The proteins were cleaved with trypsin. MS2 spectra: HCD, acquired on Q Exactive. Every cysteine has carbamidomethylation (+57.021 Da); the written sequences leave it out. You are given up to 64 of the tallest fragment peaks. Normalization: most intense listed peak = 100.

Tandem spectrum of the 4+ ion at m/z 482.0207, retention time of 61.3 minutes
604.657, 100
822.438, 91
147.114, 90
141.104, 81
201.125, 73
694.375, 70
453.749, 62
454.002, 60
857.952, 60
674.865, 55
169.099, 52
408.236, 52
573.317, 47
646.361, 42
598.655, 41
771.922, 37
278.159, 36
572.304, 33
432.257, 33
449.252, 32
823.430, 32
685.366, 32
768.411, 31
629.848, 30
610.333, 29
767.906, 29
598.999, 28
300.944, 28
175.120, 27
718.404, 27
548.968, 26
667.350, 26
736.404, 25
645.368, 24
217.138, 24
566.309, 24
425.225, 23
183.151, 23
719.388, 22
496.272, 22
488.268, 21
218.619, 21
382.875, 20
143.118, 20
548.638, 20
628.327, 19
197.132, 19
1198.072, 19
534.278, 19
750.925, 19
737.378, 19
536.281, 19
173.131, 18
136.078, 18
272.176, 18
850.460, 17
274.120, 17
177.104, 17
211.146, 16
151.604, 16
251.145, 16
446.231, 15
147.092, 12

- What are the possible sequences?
  IPATGHSLRPLDIEFMK (0.98)

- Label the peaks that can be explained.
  {"y1": 147.114, "y2": 278.159, "y3": 425.225, "y5": 667.350, "y11++": 674.865, "y13++": 771.922, "y14++": 822.438, "y14+++": 548.638, "y15++": 857.952, "y15+++": 572.304, "y16+++": 604.657, "b2": 211.146, "b12++": 629.848, "b14++": 750.925, "y9-NH3++": 566.309, "a2": 183.151, "y14+++ 13C": 548.968}

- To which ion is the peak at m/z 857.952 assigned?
  m/z 857.952 represents y15++, namely the last 15 residues (ATGHSLRPLDIEFMK), charge 2+.

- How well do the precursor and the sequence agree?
  The error is +15.4 ppm relative to the theoretical m/z of 482.0133.